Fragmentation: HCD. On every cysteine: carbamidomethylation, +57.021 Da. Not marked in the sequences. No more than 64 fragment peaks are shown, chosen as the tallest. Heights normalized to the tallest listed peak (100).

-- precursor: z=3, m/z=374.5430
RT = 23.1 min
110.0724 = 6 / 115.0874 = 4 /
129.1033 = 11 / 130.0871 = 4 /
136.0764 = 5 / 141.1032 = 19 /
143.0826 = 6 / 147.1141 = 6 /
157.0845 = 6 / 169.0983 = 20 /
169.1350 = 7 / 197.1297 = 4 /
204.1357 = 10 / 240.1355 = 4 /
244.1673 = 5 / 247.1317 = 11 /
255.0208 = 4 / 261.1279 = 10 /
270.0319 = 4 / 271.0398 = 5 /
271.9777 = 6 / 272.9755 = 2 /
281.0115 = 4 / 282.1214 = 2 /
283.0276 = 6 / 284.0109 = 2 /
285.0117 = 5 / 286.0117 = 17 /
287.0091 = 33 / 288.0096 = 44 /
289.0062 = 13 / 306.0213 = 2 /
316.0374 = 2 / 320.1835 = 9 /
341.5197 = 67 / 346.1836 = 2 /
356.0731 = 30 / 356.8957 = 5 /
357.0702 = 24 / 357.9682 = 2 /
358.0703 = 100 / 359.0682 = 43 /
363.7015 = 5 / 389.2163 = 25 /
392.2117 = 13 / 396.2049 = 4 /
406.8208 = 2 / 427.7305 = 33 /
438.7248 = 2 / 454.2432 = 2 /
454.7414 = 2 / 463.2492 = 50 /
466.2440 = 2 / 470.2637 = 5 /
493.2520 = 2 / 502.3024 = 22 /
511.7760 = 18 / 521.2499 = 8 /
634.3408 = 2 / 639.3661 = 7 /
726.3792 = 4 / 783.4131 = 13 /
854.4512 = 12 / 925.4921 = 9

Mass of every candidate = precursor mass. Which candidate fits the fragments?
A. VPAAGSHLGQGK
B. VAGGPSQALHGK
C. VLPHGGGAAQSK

Chosen: A (VPAAGSHLGQGK). b and y ions matched in the spectrum: 15 for A, 3 for B and 2 for C.

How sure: confident, 99%
Annotation:
m/z 110.0724: imm(H)
m/z 129.1033: y1-H2O
m/z 130.0871: y1-NH3
m/z 147.1141: y1
m/z 169.1350: a2
m/z 197.1297: b2
m/z 204.1357: y2
m/z 240.1355: internal PAA
m/z 282.1214: internal GSH
m/z 320.1835: y6 2+
m/z 341.5197: y11 3+
m/z 363.7015: y7 2+
m/z 389.2163: y4
m/z 392.2117: y8 2+
m/z 427.7305: y9 2+
m/z 454.2432: y10-H2O 2+
m/z 454.7414: y10-NH3 2+
m/z 463.2492: y10 2+
m/z 502.3024: y5
m/z 511.7760: y11 2+
m/z 521.2499: internal PAAGSH
m/z 639.3661: y6
m/z 783.4131: y8
m/z 854.4512: y9
m/z 925.4921: y10